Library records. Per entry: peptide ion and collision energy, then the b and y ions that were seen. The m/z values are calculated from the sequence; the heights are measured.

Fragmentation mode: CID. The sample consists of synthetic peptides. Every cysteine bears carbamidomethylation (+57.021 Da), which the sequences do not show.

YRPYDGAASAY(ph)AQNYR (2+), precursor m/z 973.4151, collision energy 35
<peaks>
[320.172, 10] = b2
[338.182, 1] = y2
[452.225, 3] = y3
[580.288, 5] = b4
[597.751, 2] = y10 2+
[651.321, 5] = y5
[695.315, 100] = b5
[752.336, 2] = b6
[804.828, 3] = b14 2+
[813.833, 4] = y14 2+
[823.373, 7] = b7
[891.883, 1] = y15 2+
[894.351, 16] = y6
[965.388, 10] = y7
[1052.480, 16] = b10
[1123.457, 7] = y9
[1194.494, 2] = y10
[1251.515, 84] = y11
[1295.509, 3] = b11
[1366.546, 5] = y12
[1494.605, 3] = b13
[1529.606, 4] = y13
[1608.648, 7] = b14
[1626.658, 26] = y14
[1771.711, 3] = b15
</peaks>

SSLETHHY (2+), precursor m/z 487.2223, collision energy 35
<peaks>
[175.071, 6] = b2
[182.081, 15] = y1
[279.127, 1] = y4 2+
[288.155, 5] = b3
[319.140, 25] = y2
[328.156, 2] = b6 2+
[343.648, 3] = y5 2+
[396.685, 34] = b7 2+
[400.190, 100] = y6 2+
[417.198, 14] = b4
[443.706, 33] = y7 2+
[456.199, 36] = y3
[518.246, 3] = b5
[557.247, 55] = y4
[655.305, 8] = b6
[686.289, 70] = y5
[792.363, 24] = b7
[799.373, 38] = y6
[886.405, 2] = y7
</peaks>

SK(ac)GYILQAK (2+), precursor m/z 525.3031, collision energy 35
<peaks>
[218.150, 3] = y2
[239.618, 3] = b4 2+
[258.145, 24] = b2
[315.166, 8] = b3
[346.208, 5] = y3
[459.293, 12] = y4
[478.230, 6] = b4
[481.787, 6] = y8 2+
[572.377, 13] = y5
[591.314, 3] = b5
[704.398, 2] = b6
[735.440, 10] = y6
[792.461, 100] = y7
[832.456, 3] = b7
[903.493, 3] = b8
</peaks>

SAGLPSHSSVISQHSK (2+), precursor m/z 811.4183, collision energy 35
<peaks>
[234.145, 2] = y2
[329.182, 5] = b4
[371.204, 6] = y3
[426.235, 2] = b5
[499.262, 4] = y4
[555.289, 8] = y10 2+
[586.294, 26] = y5
[598.805, 4] = y11 2+
[626.320, 1] = b13 2+
[647.331, 100] = y12 2+
[650.326, 12] = b7
[694.849, 8] = b14 2+
[699.378, 13] = y6
[703.873, 12] = y13 2+
[732.384, 22] = y14 2+
[737.358, 7] = b8
[738.365, 14] = b15 2+
[767.902, 5] = y15 2+
[798.447, 3] = y7
[885.479, 14] = y8
[923.458, 10] = b10
[972.511, 29] = y9
[1036.542, 15] = b11
[1109.570, 8] = y10
[1123.574, 3] = b12
[1196.602, 5] = y11
[1251.633, 10] = b13
[1293.655, 49] = y12
[1388.692, 3] = b14
</peaks>

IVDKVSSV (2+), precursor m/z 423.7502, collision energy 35
<peaks>
[205.118, 2] = y2
[213.160, 28] = b2
[292.150, 1] = y3
[328.187, 2] = b3
[365.211, 1] = b7 2+
[391.219, 2] = y4
[456.282, 1] = b4
[519.314, 2] = y5
[555.350, 2] = b5
[634.341, 100] = y6
[642.382, 3] = b6
[729.414, 3] = b7
[733.409, 9] = y7
</peaks>

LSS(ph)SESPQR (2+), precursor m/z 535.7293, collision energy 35
<peaks>
[175.119, 1] = y1
[201.123, 3] = b2
[368.122, 2] = b3
[400.230, 12] = y3
[479.187, 3] = y8 2+
[487.262, 100] = y4
[584.196, 3] = b5
[616.305, 4] = y5
[671.228, 2] = b6
[703.337, 4] = y6
[870.335, 6] = y7
[957.367, 2] = y8
</peaks>

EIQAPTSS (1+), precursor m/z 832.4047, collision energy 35
<peaks>
[294.130, 1] = y3
[371.193, 5] = b3
[391.182, 100] = y4
[442.230, 21] = b4
[462.219, 30] = y5
[539.282, 3] = b5
[590.278, 20] = y6
[640.330, 8] = b6
[727.362, 49] = b7
</peaks>

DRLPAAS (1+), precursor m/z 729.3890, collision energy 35
<peaks>
[272.135, 9] = b2
[345.177, 11] = y4
[385.219, 11] = b3
[458.261, 3] = y5
[553.309, 5] = b5
[614.362, 100] = y6
[624.346, 28] = b6
</peaks>

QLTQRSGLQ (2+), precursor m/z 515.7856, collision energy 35
<peaks>
[147.076, 13] = y1
[242.150, 29] = b2
[260.160, 26] = y2
[317.182, 20] = y3
[343.198, 7] = b3
[344.690, 13] = y6 2+
[386.209, 16] = b7 2+
[395.214, 47] = y7 2+
[404.214, 58] = y4
[442.751, 20] = b8 2+
[451.756, 14] = y8 2+
[471.256, 29] = b4
[560.315, 75] = y5
[627.357, 11] = b5
[688.374, 45] = y6
[714.389, 11] = b6
[771.411, 7] = b7
[789.421, 100] = y7
[884.495, 56] = b8
[902.505, 2] = y8
</peaks>

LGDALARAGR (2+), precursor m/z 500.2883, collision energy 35
<peaks>
[175.119, 3] = y1
[232.140, 1] = y2
[265.662, 1] = y5 2+
[286.140, 5] = b3
[303.178, 4] = y3
[322.204, 2] = y6 2+
[349.203, 2] = b7 2+
[357.177, 3] = b4
[357.722, 100] = y7 2+
[415.236, 8] = y8 2+
[443.746, 6] = y9 2+
[459.279, 1] = y4
[470.261, 6] = b5
[530.316, 3] = y5
[541.298, 1] = b6
[643.400, 2] = y6
[697.399, 5] = b7
[768.436, 1] = b8
[825.458, 4] = b9
</peaks>